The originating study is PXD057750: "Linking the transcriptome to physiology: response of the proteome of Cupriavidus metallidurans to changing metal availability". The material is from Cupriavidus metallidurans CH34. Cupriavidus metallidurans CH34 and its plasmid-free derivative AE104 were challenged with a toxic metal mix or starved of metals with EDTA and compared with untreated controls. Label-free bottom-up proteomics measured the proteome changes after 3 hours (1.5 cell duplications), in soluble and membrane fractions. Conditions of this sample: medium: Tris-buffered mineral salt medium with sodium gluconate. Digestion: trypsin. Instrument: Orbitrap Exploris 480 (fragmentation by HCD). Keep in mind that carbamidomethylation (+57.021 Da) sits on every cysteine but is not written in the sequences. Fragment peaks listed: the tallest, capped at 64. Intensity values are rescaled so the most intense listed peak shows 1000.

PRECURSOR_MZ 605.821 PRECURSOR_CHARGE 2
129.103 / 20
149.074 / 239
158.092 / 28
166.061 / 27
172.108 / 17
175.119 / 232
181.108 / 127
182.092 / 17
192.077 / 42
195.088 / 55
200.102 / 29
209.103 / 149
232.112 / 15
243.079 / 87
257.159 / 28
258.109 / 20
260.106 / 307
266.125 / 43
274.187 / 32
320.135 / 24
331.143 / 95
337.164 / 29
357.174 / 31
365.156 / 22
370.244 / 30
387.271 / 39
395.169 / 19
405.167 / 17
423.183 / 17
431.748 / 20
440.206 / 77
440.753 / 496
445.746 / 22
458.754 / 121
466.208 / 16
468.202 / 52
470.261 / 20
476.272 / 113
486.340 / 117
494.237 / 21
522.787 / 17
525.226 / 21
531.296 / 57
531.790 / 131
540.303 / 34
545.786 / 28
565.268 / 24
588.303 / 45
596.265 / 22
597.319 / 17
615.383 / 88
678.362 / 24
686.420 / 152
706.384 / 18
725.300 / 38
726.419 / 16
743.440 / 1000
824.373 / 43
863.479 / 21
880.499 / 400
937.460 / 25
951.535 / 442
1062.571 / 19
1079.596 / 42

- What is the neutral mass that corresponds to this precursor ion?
  Result 1209.627 Da; calc: (m/z − 1.00728) × 2.

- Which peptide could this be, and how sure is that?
  - MQAHGAEVLVR [confident]

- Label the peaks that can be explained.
  158.092 (y1-NH3) | 172.108 (internal-QA-CO) | 175.119 (y1) | 181.108 (internal-AH-CO) | 195.088 (internal-HG) | 200.102 (internal-QA) | 209.103 (internal-AH) | 232.112 (a2) | 243.079 (b2-NH3) | 257.159 (y2-NH3) | 258.109 (internal-GAE) | 260.106 (b2) | 266.125 (internal-AHG) | 274.187 (y2) | 331.143 (b3) | 337.164 (internal-QAH) | 357.174 (internal-GAEV) | 370.244 (y3-NH3) | 387.271 (y3) | 395.169 (internal-HGAE) | 431.748 (y8-H2O 2+) | 440.206 (a4) | 440.753 (y8 2+) | 468.202 (b4) | 476.272 (y9 2+) | 486.340 (y4) | 525.226 (b5) | 531.296 (y10-H2O 2+) | 531.790 (y10-NH3 2+) | 540.303 (y10 2+) | 596.265 (b6) | 615.383 (y5) | 686.420 (y6) | 725.300 (b7) | 726.419 (y7-NH3) | 743.440 (y7) | 824.373 (b8) | 863.479 (y8-NH3) | 880.499 (y8) | 937.460 (b9) | 951.535 (y9) | 1062.571 (y10-NH3) | 1079.596 (y10)